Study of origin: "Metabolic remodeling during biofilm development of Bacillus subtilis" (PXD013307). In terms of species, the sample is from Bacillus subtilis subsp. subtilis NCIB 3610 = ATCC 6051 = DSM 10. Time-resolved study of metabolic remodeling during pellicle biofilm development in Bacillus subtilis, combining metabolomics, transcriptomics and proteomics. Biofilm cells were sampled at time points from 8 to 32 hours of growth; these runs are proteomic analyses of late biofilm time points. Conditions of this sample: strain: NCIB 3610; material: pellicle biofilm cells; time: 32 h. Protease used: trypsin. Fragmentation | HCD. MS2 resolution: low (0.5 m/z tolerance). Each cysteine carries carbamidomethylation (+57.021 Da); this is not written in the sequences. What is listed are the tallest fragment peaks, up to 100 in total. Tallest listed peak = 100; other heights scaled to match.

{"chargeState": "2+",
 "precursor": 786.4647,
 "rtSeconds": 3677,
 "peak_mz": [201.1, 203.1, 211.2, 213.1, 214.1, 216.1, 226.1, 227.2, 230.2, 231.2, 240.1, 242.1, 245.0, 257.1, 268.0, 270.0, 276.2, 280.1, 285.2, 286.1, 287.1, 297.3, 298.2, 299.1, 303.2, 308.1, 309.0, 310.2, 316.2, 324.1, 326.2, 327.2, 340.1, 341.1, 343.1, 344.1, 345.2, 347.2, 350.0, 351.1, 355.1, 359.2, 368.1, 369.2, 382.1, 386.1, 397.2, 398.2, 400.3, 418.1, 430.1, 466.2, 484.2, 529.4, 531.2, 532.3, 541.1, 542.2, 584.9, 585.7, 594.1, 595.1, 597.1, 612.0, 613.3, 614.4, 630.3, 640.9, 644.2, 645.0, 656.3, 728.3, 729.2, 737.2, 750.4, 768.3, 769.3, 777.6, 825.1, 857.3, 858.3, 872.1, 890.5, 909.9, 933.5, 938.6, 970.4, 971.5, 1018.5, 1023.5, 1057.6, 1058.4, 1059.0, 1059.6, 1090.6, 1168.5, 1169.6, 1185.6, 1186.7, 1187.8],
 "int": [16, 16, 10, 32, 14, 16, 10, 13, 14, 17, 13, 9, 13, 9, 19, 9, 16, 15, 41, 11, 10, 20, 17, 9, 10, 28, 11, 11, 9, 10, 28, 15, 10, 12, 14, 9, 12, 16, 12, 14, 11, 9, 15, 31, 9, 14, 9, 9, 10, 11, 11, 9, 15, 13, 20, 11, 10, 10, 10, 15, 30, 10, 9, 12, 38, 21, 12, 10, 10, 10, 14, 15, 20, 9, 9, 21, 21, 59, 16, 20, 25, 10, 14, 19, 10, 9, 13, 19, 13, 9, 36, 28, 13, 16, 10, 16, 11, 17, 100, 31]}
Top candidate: QGVTPAQLFVLASLK (near certain)
Theoretical neutral mass: 1570.9083 Da; Matched intensity: 24%; Bond coverage: 8 of 14; Protein: HTH-type transcriptional repressor MdtR (mdtR, O32181); Location: 33-47; Neutral mass: 1570.915 Da; Residues whose order the peaks leave open: Q1-V3, P5-A6, L8-F9, S13-K15
Labelled peaks: 257.1 = a3 | 268.0 = b3-NH3 | 285.2 = b3 | 347.2 = y3 | 368.1 = b4-H2O | 369.2 = b4-NH3 | 386.1 = b4 | 418.1 = y4 | 466.2 = b5-NH3 | 531.2 = y5 | 594.1 = y11++ | 630.3 = y6 | 890.5 = y8 | 1018.5 = y9 | 1023.5 = b10-H2O | 1186.7 = y11 | 1187.8 = y11 M+1